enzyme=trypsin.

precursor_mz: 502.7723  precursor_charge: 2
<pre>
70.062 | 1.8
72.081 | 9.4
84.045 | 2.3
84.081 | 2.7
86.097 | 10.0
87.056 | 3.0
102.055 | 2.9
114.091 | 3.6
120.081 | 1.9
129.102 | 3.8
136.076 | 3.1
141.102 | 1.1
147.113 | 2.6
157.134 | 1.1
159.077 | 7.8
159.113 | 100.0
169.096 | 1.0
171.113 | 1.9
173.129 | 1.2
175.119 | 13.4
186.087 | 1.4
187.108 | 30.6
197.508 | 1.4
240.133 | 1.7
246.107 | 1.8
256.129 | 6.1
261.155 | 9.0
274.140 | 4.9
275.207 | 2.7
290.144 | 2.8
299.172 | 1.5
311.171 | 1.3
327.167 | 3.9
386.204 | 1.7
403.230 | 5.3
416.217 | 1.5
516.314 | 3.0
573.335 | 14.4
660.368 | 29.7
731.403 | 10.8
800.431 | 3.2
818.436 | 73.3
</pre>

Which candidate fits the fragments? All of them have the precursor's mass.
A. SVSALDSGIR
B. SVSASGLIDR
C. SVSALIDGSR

B
The b and y ions that match come to 6 for A, 10 for B and 6 for C.

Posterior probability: 0.99
Peak assignments: 72.081 -> immonium V, 86.097 -> immonium L/I, 159.077 -> internal-SA, 159.113 -> a2, 169.096 -> b2-H2O, 171.113 -> internal-GL, 175.119 -> y1, 187.108 -> b2, 246.107 -> internal-SAS, 256.129 -> b3-H2O, 274.140 -> b3, 290.144 -> y2, 327.167 -> b4-H2O, 386.204 -> y3-NH3, 403.230 -> y3, 516.314 -> y4, 573.335 -> y5, 660.368 -> y6, 731.403 -> y7, 800.431 -> y8-H2O, 818.436 -> y8